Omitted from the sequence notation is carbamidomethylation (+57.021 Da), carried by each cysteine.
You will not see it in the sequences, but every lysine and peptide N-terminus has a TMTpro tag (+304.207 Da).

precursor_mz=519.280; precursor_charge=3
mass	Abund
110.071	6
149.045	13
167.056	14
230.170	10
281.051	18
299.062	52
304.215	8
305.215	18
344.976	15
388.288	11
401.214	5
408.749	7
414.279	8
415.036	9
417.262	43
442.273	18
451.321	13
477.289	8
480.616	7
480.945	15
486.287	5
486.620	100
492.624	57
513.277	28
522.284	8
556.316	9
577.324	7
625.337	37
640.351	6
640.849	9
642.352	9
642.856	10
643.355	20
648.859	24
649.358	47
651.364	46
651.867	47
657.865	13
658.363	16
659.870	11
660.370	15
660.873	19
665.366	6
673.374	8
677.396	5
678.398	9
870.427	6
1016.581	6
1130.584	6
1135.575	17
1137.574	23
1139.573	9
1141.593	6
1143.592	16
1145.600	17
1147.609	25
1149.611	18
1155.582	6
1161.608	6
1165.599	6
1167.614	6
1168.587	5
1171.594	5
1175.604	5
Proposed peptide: HNS[Phospho]PERK - very strong
Modified residues: phosphorylation on S3 | Molecular formula: C51[13C]14H109N16[15N]4O21P | Calculated mass: 1554.8165 Da | Matched intensity: 28% | Cleavages seen: 5 of 6 | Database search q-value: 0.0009 | Organism: Homo sapiens | Measured neutral mass: 1554.818 Da | Residues the ladder does not order: P4-E5
Marked peaks:
imm(H)	110.07
y2++	304.22
cleaved tag	305.22
y4-NH3++	408.75
a1	414.28
y4++	417.26
b1	442.27
y1	451.32
p-H3PO4+++	486.62
p-H2O+++	513.28
b2	556.32
b3-H3PO4	625.34
y6-H3PO4	1016.58

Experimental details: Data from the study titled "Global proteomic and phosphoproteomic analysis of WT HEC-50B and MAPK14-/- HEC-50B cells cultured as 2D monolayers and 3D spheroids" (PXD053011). Organism(s): Homo sapiens. The sample: strain: HEC-50B; material: cells; time: 12 days culture; extract: phosphopeptides (Fe-NTA enrichment); mixed conditions: wild type and MAPK14 knockout, 2D monolayer and 3D spheroid; fraction: 2. Proteins were digested with trypsin. Instrument and fragmentation method: Orbitrap Exploris 480, HCD.